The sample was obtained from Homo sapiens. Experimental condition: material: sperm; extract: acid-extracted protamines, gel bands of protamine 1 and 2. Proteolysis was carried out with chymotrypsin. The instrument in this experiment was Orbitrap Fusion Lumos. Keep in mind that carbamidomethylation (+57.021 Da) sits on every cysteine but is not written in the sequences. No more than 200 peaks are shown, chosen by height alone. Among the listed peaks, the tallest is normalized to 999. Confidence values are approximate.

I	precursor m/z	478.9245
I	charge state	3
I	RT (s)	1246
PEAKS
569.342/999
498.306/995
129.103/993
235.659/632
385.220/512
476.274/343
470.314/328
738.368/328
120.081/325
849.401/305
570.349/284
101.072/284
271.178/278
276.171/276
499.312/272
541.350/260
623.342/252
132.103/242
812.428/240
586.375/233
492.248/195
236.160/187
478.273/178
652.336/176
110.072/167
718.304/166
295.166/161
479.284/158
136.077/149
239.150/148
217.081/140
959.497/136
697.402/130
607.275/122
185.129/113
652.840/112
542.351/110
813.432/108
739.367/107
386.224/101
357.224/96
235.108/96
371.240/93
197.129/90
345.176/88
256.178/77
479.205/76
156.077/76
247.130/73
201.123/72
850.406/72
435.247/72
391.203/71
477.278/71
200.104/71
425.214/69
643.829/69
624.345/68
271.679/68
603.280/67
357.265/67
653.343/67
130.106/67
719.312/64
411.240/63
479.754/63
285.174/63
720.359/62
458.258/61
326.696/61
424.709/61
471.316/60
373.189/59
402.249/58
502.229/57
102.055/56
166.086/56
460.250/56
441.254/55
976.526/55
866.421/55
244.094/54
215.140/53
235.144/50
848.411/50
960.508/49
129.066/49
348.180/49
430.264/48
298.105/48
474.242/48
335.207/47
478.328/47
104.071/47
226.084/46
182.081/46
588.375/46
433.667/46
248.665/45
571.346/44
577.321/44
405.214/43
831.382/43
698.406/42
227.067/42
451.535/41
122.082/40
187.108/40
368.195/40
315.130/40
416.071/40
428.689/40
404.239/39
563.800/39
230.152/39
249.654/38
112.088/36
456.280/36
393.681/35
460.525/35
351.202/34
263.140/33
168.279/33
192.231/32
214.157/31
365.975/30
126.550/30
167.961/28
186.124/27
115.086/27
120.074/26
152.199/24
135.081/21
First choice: VREIAQDFKTDL
Assignment confidence: confident, 99%
Modified residues: none; Chemical formula: C63H103N17O21; Theoretical neutral mass: 1433.7514 Da; Explained intensity: 56%; Cleavages seen: 10 of 11; Precursor neutral mass: 1433.752 Da; Order not fixed by the main ion series: V1-R2
Fragment assignments: y1 (132.10) | y2 (247.13) | y3 (348.18) | y4 (476.27) | y5 (623.34) | y6 (738.37) | y7 (866.42) | b2 (256.18) | b3 (385.22) | b4 (498.31) | b4^2 (249.65) | b5 (569.34) | b5^2 (285.17) | b6 (697.40) | b7 (812.43) | b8 (959.50) | b11^2 (652.34) | y4-H2O (458.26) | y6-H2O (720.36) | y7-H2O (848.41) | y7-NH3 (849.40) | y7-H2O^2 (424.71) | b2-NH3 (239.15) | b3-NH3 (368.20) | b5-H2O^2 (276.17) | b11-NH3^2 (643.83) | a3 (357.22) | a5 (541.35) | internal-IA (185.13) | internal-AQ (200.10) | internal-TD (217.08) | internal-KT (230.15) | internal-QD (244.09) | internal-AQD (315.13) | internal-KTD (345.18) | internal-DFKT (492.25) | imm(Q) (101.07) | imm(E) (102.06) | imm(R-NH3) (112.09) | imm(F) (120.08) | b3 13C (386.22) | y4 13C (477.28) | b4 13C (499.31) | a5 13C (542.35) | b5 13C (570.35) | y5 13C (624.35) | b11^2 13C (652.84) | b11^2 13C2 (653.34) | b6 13C (698.41) | y6 13C (739.37) | b7 13C (813.43) | y7-NH3 13C (850.41) | b8 13C (960.51)